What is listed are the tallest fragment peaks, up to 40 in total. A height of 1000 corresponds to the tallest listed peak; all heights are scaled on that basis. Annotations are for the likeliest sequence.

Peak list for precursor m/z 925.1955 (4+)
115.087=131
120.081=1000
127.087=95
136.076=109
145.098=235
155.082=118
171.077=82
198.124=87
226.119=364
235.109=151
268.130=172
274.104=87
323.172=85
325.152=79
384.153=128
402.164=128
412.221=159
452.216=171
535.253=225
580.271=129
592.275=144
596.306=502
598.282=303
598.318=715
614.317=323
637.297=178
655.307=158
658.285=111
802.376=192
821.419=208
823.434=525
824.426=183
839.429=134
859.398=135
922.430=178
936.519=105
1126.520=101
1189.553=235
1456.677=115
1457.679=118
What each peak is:
- y5, 598.318
- y7 +PQ, 823.434
- y7^2, 412.221
- y8 +L, 936.519
- b3 +TGD, 274.104
- b5 +AG, 402.164
- b7 +PV, 598.282
- b8 +G, 655.307
- b11 +PP[+15.9949]G, 922.430
- b14 +PP[+15.9949]G, 1189.553
- b17 +PP[+15.9949]G, 1456.677
- b5-H2O, 384.153
- b7-H2O, 580.271
- b8-H2O, 637.297
- int GP-CO, 127.087
- int GP, 155.082
- int P[+15.9949]G, 171.077
- int PQ-CO, 198.124
- int PQ, 226.119
- int FS, 235.109
- int GPP[+15.9949], 268.130
- int PQP, 323.172
- int GPP[+15.9949]G, 325.152
- int PPQE, 452.216
- int PP[+15.9949]GPP[+15.9949]G, 535.253
- immonium F, 120.081
- b17 iso1, 1457.679
Hits: {"TGDAGPVGPP[+15.9949]GPP[+15.9949]GPP[+15.9949]GPP[+15.9949]GPPSGGFDFSFLPQPPQEK": "very low"}

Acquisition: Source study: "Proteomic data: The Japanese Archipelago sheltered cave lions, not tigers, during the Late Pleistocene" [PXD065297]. Sample details: organism: Panthera leo; material: bone; setting: modern museum specimen; extract: ammonium bicarbonate extraction, trypsin digestion. The protease used was trypsin. Note that the data were acquired on Orbitrap Exploris 480 with HCD fragmentation.